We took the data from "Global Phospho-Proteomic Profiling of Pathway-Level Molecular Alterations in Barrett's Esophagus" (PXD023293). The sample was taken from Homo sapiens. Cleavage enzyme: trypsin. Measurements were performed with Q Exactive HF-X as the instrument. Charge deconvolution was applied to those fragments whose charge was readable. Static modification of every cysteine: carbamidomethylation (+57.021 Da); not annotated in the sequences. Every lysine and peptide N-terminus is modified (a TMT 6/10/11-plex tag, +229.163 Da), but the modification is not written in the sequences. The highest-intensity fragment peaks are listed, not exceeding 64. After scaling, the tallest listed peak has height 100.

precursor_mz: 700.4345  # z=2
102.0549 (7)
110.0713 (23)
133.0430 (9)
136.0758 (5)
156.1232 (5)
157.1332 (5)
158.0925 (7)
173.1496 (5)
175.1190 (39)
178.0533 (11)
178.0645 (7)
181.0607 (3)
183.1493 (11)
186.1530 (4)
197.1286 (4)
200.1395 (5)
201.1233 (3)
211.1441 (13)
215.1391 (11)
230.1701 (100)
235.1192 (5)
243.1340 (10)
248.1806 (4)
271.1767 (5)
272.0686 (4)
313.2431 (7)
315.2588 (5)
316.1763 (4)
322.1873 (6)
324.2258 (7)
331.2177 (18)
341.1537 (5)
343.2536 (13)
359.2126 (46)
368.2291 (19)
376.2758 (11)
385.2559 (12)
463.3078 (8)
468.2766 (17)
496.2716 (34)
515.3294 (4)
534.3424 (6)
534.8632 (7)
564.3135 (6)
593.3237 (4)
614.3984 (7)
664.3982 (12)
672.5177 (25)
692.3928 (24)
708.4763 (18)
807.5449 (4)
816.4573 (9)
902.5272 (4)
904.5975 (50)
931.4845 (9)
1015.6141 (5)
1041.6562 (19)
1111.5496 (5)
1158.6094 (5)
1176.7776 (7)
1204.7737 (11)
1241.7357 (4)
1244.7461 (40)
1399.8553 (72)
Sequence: EHPVPLLPIR
Reliability: confident
PTMs: only the fixed ones; Chemical formula: C63[13C]4H111N16[15N]O15; Calculated mass: 1398.8550 Da; Matched intensity: 62%; Bond coverage: 7 of 9; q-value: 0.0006; Source protein: Hematopoietic lineage cell-specific protein (HCLS1, P14317); Protein's organism: Homo sapiens; Residues whose order the peaks leave open: P5-L6, P8-I9
Peak identities: imm(E) 102.05; imm(H) 110.07; y1-NH3 158.09; y1 175.12; intact tag 230.17; y2-NH3 271.18; int. PLL 324.23; a1 331.22; b1 359.21; y3-NH3 368.23; y3 385.26; a2 468.28; b2 496.27; b3 593.32; a4 664.40; b4 692.39; y6 708.48; y7 807.54; b6 902.53; y8 904.60; b7 1015.61; y9 1041.66; precursor 1399.86